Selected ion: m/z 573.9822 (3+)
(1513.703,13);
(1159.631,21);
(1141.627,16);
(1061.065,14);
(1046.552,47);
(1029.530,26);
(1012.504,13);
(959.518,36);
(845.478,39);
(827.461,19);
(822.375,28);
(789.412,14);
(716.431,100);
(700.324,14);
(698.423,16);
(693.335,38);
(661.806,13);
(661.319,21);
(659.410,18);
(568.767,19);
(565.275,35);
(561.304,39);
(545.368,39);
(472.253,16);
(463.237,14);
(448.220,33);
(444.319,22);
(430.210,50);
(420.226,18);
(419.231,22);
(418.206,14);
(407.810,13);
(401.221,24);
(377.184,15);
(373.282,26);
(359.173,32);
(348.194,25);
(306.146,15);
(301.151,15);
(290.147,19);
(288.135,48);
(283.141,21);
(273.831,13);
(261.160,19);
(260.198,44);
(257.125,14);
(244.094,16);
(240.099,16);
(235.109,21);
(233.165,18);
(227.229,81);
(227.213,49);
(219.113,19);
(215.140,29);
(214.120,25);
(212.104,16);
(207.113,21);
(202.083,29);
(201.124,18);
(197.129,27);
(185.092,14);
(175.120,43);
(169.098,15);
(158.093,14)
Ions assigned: 260.198 y2 +LK, 373.282 y3 +L, 444.319 y4 +A, 545.368 y5 +T, 659.410 y6 +N, 716.431 y7 +G, 845.478 y8 +E, 959.518 y9 +N, 1046.552 y10 +S, 1159.631 y11 +L, 214.120 b3 +AAA, 301.151 b4 +S, 448.220 b5 +F, 561.304 b6 +I, 698.423 y7-H2O, 827.461 y8-H2O, 1029.530 y10-NH3, 1141.627 y11-H2O, 283.141 b4-H2O, 430.210 b5-H2O, 420.226 a5, 288.135 internal ASF-H2O, 306.146 internal ASF, 348.194 internal SFI, 377.184 internal AASF, 419.231 internal ASFI
Interpretation: AAASFILSNEGNTALLK
Match confidence: 0.99
Modifications: none; Chemical formula: C76H126N20O25; Explained intensity: 48%; Backbone bonds with an ion: 13 of 16; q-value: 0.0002; Organism: Danio rerio; Order not shown by the fragments: L16-K17

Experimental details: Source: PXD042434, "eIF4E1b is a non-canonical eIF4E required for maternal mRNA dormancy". In terms of species, the sample is from Danio rerio. The digesting enzyme was trypsin. Spectra were acquired by HCD fragmentation.